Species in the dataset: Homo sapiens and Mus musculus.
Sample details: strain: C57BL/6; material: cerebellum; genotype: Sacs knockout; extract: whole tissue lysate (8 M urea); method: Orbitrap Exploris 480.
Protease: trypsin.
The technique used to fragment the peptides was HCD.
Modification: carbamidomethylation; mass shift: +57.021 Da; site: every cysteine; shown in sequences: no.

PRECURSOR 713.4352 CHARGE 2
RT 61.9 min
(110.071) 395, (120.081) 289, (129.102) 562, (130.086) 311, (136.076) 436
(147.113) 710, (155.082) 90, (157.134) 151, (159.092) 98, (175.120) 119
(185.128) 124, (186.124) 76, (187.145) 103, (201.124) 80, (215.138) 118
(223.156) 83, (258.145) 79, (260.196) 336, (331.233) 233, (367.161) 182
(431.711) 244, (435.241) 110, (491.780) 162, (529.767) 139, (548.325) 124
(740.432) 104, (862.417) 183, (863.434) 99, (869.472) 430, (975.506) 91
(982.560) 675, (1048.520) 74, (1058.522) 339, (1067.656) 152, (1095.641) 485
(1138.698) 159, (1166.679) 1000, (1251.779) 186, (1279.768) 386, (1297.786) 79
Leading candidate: LRVLEEELLALK
Probability correct: 0.99
Calculated mass: 1424.8603 Da
Precursor mass error: -3.1 ppm
Matched intensity: 60%
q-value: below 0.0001
Taxon: Mus musculus
Order not shown by the fragments: L1-E6
Fragment ions: 129.102 -> y1-H2O | 130.086 -> y1-NH3 | 147.113 -> y1 | 157.134 -> int. LA-CO | 185.128 -> int. LA | 260.196 -> y2 | 331.233 -> y3 | 435.241 -> b7²⁺ | 491.780 -> b8²⁺ | 548.325 -> b9²⁺ | 740.432 -> b6 | 869.472 -> b7 | 982.560 -> b8 | 1095.641 -> b9 | 1166.679 -> b10 | 1279.768 -> b11